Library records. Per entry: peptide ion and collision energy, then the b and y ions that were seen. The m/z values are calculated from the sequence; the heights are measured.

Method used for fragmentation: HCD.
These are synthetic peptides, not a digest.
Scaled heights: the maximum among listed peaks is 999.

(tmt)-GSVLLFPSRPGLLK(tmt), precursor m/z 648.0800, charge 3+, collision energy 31
846.5287 = 488 = b6+, 828.5241 = 221 = y13++, 785.0081 = 128 = y12++, 783.9821 = 163 = b13++, 756.5181 = 883 = y5+,
735.4739 = 256 = y11++, 699.4603 = 581 = b5+, 678.9319 = 279 = y10++, 622.3898 = 267 = y9++, 593.8609 = 999 = b9++,
586.3762 = 256 = b4+, 548.8557 = 197 = y8++, 489.3598 = 128 = y2+, 473.2921 = 186 = b3+, 378.7627 = 139 = y5++,
376.2757 = 209 = y1+, 374.2237 = 35 = b2+, 287.1917 = 35 = b1+

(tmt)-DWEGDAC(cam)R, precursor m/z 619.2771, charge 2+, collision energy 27
1063.4352 = 30 = b7+, 903.4046 = 50 = b6+, 893.3571 = 70 = y7+, 832.3675 = 290 = b5+, 707.2777 = 10 = y6+,
660.3190 = 90 = b3+, 578.2351 = 110 = y5+, 531.2765 = 30 = b2+, 406.1867 = 999 = y3+, 345.1971 = 270 = b1+,
335.1496 = 20 = y2+, 175.1190 = 170 = y1+

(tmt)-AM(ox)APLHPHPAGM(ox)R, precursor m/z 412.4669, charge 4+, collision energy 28
918.4363 = 10 = y8+, 866.4756 = 380 = b6+, 781.3774 = 270 = y7+, 729.4167 = 460 = b5+, 684.3246 = 90 = y6+,
616.3326 = 40 = b4+, 600.3088 = 10 = y11++, 564.7902 = 140 = y10++, 550.7972 = 480 = b8++, 547.2657 = 460 = y5+,
519.2798 = 719 = b3+, 516.2638 = 40 = y9++, 482.2678 = 70 = b7++, 459.7218 = 150 = y8++, 450.2129 = 509 = y4+,
448.2427 = 629 = b2+, 442.5710 = 10 = b11+++, 433.7414 = 400 = b6++, 423.5639 = 20 = b10+++, 391.1923 = 160 = y7++,
379.1758 = 320 = y3+, 376.8625 = 70 = y10+++, 367.5339 = 50 = b8+++, 342.6660 = 90 = y6++, 306.8170 = 40 = y8+++,
301.2073 = 629 = b1+, 274.1365 = 999 = y5++, 175.1190 = 130 = y1+